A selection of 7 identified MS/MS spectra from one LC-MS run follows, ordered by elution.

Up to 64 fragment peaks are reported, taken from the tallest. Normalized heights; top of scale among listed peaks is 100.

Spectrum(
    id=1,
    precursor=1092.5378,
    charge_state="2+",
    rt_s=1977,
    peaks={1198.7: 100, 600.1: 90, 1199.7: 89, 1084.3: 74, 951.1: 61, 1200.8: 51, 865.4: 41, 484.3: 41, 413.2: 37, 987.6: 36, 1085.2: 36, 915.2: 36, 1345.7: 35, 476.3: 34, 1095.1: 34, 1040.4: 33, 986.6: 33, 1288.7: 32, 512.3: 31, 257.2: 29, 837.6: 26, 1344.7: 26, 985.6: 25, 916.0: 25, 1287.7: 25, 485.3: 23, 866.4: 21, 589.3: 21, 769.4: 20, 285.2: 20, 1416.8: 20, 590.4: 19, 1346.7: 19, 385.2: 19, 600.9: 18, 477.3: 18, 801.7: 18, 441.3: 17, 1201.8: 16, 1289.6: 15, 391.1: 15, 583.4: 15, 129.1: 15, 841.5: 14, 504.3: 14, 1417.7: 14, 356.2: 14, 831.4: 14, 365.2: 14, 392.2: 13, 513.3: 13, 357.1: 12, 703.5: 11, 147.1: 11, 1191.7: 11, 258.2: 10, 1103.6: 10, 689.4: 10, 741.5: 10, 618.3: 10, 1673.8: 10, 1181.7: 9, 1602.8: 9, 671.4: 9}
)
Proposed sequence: AGGVAGVAGEAGPPLDREGSASMK
Assignment confidence: secure
Runners-up: none
Explained intensity: 28%; Taxon: Mus musculus; Residues whose order the peaks leave open: A1-G2, G3-V4, G9-E10, P13-D16, R17-G19, S20-A21, S22-M23
Fragment assignments: 129.1: b2 | 147.1: y1 | 257.2: a4 | 285.2: b4 | 356.2: b5 | 365.2: y3 | 385.2: a6 | 413.2: b6 | 484.3: a7 | 512.3: b7 | 513.3: b7 M+1 | 583.4: b8 | 741.5: a10 | 769.4: b10 | 801.7: y16^2 | 831.4: b19^2 | 865.4: y8 | 866.4: y8 M+1 | 915.2: y19^2 | 1287.7: y12 | 1344.7: y13

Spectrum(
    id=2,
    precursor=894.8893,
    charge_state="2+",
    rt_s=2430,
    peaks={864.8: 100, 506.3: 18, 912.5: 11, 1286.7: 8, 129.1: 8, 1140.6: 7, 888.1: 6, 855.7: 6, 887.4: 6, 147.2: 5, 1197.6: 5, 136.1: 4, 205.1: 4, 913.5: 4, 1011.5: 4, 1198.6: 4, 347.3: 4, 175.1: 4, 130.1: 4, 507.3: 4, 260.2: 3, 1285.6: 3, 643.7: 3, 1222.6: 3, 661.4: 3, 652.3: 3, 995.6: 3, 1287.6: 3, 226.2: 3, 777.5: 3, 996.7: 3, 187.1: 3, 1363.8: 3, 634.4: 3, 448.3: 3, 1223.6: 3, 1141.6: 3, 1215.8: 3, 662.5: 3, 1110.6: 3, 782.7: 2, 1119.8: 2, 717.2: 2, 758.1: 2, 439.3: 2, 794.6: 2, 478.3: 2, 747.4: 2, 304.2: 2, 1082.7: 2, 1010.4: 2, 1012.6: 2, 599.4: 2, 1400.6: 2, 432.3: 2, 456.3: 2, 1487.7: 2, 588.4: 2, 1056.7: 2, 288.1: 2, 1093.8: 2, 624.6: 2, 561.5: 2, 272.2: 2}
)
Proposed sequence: GFVSDSSDSMDTGAGSIR
Assignment confidence: probable
Runners-up: none
Explained intensity: 19%; Taxon: Mus musculus; Residues whose order the peaks leave open: G1-F2, S4-D5, S6-D11, T12-G13, G15-I17
Fragment assignments: 175.1: y1 | 187.1: b2-H2O | 205.1: b2 | 304.2: b3 | 432.3: y4 | 478.3: a5 | 506.3: b5 | 507.3: b5 M+1 | 652.3: a7 | 661.4: y7 | 995.6: b10-H2O | 1110.6: b11-H2O | 1286.7: b13 | 1287.6: b13 M+1

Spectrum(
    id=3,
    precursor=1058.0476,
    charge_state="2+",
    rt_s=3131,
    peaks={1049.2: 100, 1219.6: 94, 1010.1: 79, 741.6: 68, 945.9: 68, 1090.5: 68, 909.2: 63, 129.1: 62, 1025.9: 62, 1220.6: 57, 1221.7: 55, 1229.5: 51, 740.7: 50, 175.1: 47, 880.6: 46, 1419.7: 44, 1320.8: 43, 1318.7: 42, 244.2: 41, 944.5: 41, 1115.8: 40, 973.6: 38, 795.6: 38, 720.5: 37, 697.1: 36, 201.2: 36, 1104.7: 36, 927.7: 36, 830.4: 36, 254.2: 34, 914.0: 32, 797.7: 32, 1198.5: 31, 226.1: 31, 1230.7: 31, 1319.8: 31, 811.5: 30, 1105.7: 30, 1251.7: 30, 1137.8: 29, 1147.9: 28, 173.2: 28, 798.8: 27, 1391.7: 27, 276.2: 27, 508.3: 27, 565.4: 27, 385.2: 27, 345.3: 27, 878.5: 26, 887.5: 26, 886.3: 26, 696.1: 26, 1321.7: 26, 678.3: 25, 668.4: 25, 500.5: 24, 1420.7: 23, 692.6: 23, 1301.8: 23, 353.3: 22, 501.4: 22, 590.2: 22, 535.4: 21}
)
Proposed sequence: GAGIGGLGITVEGPSESKINCR
Assignment confidence: probable
Runners-up: none
Explained intensity: 37%; Taxon: Mus musculus; Residues whose order the peaks leave open: G1-A2, G3-I4, G6-L7, G8-I9, G13-E16, S17-C21
Fragment assignments: 129.1: b2 | 175.1: y1 | 385.2: a6 | 508.3: b7-H2O | 565.4: b8-H2O | 668.4: a9 | 678.3: b9-H2O | 720.5: y6 | 795.6: y15^2 | 878.5: b11-H2O | 880.6: y17^2 | 909.2: y18^2 | 1049.2: parent-H2O^2 | 1090.5: y10 | 1219.6: y11 | 1220.6: y11 M+1 | 1318.7: y12 | 1319.8: y12 M+1 | 1419.7: y13 | 1420.7: y13 M+1

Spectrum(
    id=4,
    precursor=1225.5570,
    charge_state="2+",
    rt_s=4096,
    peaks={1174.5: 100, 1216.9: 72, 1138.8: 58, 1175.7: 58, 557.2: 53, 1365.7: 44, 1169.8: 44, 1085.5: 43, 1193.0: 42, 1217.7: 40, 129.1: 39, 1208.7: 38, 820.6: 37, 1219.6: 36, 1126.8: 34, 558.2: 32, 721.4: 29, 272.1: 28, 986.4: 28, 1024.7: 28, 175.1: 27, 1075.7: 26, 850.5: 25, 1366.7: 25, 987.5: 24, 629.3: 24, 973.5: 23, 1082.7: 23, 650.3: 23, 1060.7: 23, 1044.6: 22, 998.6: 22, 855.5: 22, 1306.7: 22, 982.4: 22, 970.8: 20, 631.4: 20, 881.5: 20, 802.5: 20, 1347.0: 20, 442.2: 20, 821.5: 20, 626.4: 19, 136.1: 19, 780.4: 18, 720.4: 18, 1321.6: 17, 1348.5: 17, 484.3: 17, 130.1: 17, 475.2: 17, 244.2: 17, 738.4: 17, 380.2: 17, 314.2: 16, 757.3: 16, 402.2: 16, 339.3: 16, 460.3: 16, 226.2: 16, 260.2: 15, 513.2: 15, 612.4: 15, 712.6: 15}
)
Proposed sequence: NGETYNGHLVSCDNWMNINLR
Assignment confidence: probable
Runners-up: none
Explained intensity: 23%; Taxon: Mus musculus; Residues whose order the peaks leave open: N1-E3, T4-L9, S11-M16, N17-L20
Fragment assignments: 136.1: Imm-Y | 175.1: y1 | 402.2: b4 or y3 | 612.4: y5-NH3 | 629.3: y5 | 986.4: b9 | 1075.7: y18^2 | 1085.5: b10 | 1138.8: b20^2 | 1216.9: parent-H2O^2 | 1365.7: y11 | 1366.7: y11 M+1

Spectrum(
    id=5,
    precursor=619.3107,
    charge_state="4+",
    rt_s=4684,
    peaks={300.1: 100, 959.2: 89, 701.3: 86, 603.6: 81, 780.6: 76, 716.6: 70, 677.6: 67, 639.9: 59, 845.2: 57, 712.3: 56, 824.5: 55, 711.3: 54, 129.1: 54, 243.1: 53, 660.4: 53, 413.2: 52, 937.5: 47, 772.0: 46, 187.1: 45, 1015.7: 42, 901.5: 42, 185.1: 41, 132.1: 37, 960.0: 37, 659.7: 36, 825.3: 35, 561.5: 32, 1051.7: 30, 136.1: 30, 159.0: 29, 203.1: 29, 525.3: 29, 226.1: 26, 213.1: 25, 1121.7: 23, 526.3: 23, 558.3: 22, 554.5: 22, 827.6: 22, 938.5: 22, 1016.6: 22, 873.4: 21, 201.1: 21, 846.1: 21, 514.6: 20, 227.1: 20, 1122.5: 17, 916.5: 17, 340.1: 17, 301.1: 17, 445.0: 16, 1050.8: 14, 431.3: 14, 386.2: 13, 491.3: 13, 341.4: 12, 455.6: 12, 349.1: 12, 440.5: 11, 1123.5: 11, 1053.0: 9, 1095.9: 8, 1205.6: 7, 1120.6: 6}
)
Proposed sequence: NQMALDLEQLLSHREEFAAMK
Assignment confidence: secure
Runners-up: none
Explained intensity: 45%; Taxon: Mus musculus; Residues whose order the peaks leave open: N1-Q2, S12-H13, E15-A18, A19-K21
Fragment assignments: 129.1: y1-H2O | 226.1: b2-NH3 | 243.1: b2 | 349.1: y3 | 413.2: y7^2 | 440.5: y11^3 | 445.0: b4 | 491.3: y8^2 | 558.3: b5 | 603.6: y10^2 | 639.9: y16^3 | 659.7: y11^2 | 677.6: y17^3 | 701.3: y18^3 | 716.6: y12^2 | 780.6: y13^2 | 845.2: y14^2 | 901.5: y15^2 | 959.2: y16^2 | 1015.7: y17^2 | 1050.8: y18^2 | 1205.6: y10

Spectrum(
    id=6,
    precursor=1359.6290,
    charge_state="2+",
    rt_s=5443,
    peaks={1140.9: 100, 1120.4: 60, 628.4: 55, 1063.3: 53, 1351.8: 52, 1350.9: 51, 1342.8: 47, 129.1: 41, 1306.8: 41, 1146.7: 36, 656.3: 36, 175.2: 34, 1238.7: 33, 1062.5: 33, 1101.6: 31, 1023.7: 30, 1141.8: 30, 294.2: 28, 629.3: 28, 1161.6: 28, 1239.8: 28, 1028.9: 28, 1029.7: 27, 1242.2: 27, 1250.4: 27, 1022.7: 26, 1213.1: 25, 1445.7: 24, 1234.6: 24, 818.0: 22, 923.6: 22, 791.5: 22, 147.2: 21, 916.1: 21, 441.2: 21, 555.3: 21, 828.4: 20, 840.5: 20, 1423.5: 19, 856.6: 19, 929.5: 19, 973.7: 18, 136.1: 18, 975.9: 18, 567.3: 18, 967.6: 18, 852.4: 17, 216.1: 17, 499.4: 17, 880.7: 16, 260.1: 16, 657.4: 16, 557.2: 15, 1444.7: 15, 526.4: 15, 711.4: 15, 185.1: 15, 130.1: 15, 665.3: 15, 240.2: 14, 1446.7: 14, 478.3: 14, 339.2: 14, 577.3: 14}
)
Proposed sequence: GYSGDDACSFSSFRPATLTVTNFFK
Assignment confidence: probable
Runners-up: none
Explained intensity: 29%; Residues whose order the peaks leave open: G1-D5, D6-C8, S9-R14, P15-L18, T19-V20
Fragment assignments: 129.1: y1-H2O | 136.1: Imm-Y | 147.2: y1 | 294.2: y2 | 441.2: y3 | 555.3: y4 | 567.3: a6 | 577.3: b6-H2O | 656.3: y5 | 657.4: y5 M+1 | 828.4: a9 | 856.6: y7 | 975.9: y17^2 | 1062.5: y19^2 or a11 | 1120.4: y20^2 | 1238.7: y11 | 1239.8: y11 M+1 | 1350.9: parent-H2O^2

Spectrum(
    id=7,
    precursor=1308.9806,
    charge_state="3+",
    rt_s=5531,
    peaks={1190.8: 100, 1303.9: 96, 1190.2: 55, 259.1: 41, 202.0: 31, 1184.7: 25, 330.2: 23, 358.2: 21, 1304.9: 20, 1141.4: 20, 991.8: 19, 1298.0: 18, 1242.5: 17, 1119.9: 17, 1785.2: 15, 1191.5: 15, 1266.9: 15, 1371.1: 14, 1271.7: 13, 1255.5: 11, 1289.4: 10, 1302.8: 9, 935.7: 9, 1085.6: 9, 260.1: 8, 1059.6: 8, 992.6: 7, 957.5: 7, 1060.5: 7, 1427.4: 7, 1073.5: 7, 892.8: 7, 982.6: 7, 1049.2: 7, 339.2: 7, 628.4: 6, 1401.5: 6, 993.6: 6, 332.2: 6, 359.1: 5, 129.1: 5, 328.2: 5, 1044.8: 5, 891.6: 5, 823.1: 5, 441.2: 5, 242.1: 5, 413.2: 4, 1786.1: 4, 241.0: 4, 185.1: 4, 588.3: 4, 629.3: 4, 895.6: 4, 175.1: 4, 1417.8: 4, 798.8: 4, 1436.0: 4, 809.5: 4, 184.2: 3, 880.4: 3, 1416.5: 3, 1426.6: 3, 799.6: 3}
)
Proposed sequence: NSGVPDDIFKLDDLSVLDLSHNQLTECPRELENAK
Assignment confidence: probable
Runners-up: none
Explained intensity: 39%; Taxon: Mus musculus; Residues whose order the peaks leave open: N1-S2, P5-K10, L11-D13, L14-L17, L19-S20, N22-L24, T25-E26, C27-E32, N33-K35
Fragment assignments: 129.1: y1-H2O | 184.2: b2-H2O | 185.1: b2-NH3 | 202.0: b2 | 241.0: b3-H2O | 242.1: b3-NH3 | 259.1: b3 | 330.2: a4 | 332.2: y3 | 358.2: b4 | 359.1: b4 M+1 | 823.1: y14^2 | 891.6: y15^2 | 982.6: y17-H2O^2 | 991.8: y17^2 | 1049.2: y18^2 | 1059.6: y9 | 1073.5: b10 | 1141.4: b21^2 | 1190.2: y31^3 | 1255.5: y22^2 | 1271.7: y11-H2O | 1289.4: y11 | 1416.5: b13 | 1417.8: y25-H2O^2 | 1426.6: y25^2

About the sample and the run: The sample was taken from Mus musculus. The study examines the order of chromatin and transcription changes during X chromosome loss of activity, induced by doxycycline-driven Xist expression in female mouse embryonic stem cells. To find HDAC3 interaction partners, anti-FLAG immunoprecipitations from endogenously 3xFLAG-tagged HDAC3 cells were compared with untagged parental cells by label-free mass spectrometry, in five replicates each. Enzyme: trypsin. Which instrument and fragmentation? Orbitrap Fusion and HCD. Fragment m/z values are accurate only to about 0.5.